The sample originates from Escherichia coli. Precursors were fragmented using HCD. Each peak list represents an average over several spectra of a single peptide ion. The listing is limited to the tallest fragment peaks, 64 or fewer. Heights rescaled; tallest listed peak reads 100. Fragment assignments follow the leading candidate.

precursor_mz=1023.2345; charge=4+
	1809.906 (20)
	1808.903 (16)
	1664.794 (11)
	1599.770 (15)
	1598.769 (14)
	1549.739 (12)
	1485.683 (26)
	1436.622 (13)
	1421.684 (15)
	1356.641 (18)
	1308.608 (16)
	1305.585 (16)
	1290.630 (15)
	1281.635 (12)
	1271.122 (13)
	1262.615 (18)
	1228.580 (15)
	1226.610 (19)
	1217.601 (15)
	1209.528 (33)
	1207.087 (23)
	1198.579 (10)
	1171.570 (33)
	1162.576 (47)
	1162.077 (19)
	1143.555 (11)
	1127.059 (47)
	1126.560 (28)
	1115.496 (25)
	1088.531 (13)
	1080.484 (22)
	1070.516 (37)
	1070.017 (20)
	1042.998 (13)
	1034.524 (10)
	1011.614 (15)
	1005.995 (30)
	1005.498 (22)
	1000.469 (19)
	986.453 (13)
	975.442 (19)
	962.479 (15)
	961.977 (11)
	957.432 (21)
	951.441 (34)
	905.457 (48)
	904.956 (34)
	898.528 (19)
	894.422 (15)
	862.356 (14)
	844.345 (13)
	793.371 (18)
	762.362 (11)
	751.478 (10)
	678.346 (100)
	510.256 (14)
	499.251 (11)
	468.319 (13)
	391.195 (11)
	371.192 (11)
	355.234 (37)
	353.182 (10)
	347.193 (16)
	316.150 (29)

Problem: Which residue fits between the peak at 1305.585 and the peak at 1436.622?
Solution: For a gap of 131.037, the match is methionine (M), with residue mass 131.040.

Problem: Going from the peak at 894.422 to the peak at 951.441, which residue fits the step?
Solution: With a residue mass of 57.021, glycine (G) matches the gap of 57.019.

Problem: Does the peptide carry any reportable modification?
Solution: Yep: carbamidomethylation on C11 and carbamidomethylation on C21.

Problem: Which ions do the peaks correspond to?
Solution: y3 (347.193); y4 (510.256); y6 (678.346); y7 (793.371); y8 (894.422); y9 (951.441); y10 (1080.484); y11 (1209.528); y12 (1308.608); y13 (1421.684); y15 (1664.794); y17(2+) (986.453); y18(2+) (1042.998); y20(3+) (762.362); y21(2+) (1171.570); y22(2+) (1207.087); y23(2+) (1271.122); b3 (316.150); b8 (862.356); b9 (975.442); b10 (1088.531); b12 (1305.585); b13 (1436.622); b29(2+) (1598.769); y21-H2O(2+) (1162.576); y22-NH3(2+) (1198.579); y23-NH3(2+) (1262.615); b8-H2O (844.345); b9-H2O (957.432); b10-H2O (1070.516); int. FDK (391.195)

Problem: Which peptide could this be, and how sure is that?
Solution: SDLMGEQTILC[Carbamidomethyl]GMLQAGSLLC[Carbamidomethyl]FDKLVEEGTDPAYAEK
How sure: 0.99